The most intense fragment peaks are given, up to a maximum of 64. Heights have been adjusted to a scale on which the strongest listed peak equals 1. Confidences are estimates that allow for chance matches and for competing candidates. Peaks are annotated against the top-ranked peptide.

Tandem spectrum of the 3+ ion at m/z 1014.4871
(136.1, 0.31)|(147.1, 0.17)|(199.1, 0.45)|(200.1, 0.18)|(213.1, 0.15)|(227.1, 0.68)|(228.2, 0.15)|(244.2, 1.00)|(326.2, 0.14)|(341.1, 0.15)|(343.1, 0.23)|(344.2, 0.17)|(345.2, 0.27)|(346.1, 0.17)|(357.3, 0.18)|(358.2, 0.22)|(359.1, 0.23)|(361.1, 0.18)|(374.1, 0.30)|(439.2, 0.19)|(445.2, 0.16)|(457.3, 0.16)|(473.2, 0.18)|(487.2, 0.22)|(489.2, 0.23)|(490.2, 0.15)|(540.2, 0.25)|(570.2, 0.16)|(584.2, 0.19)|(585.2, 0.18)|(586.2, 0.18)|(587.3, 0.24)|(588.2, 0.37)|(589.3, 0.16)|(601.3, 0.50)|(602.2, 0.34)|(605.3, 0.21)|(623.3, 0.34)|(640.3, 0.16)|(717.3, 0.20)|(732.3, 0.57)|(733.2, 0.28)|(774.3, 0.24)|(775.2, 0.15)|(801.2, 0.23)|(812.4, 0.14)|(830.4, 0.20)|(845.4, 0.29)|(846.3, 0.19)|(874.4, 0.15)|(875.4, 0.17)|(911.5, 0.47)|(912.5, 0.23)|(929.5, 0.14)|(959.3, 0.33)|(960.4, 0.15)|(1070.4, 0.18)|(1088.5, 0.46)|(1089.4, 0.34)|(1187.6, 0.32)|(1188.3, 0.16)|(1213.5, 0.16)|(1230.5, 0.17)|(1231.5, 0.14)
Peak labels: imm(Y) (136.1) | y1 (147.1) | a2 (199.1) | b2 (227.1) | y2 (244.2) | y3-H2O (341.1) | y3 (359.1) | b4-H2O (439.2) | b4 (457.3) | y4 (487.2) | y5-NH3 (584.2) | y5 (601.3) | y6 (732.3) | y6 M+1 (733.2) | b7-H2O (812.4) | b7 (830.4) | y7 (845.4) | y7 M+1 (846.3) | b8-H2O (911.5) | b8-H2O M+1 (912.5) | b8 (929.5) | y8 (959.3) | y8 M+1 (960.4) | y9-H2O (1070.4) | y9 (1088.5) | y9 M+1 (1089.4) | y10 (1187.6) | b11 (1230.5) | b11 M+1 (1231.5)
Matches: {"ILETPEFVDGEVYTNFVENIMNQDPK": 0.99}
Formula: C136H205N31O46S
Calculated mass: 3040.4376 Da
Error: +0.6 ppm
Explained intensity: 56%
Bond coverage: 15 of 25
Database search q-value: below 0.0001
From protein: Biotin carboxylase (Tery_3707, Q10YA8)
Residues whose order the peaks leave open: E3-T4, P5-F7, D9-E11, V12-F16

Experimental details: Sampled organism(s): Trichodesmium erythraeum IMS101. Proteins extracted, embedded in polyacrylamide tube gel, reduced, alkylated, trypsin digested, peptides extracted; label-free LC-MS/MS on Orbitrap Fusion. Sample details: strain: IMS101. Proteins were proteolysed with trypsin. The data come from Orbitrap Fusion. Fragments were measured at unit resolution, so match them within 0.5 m/z.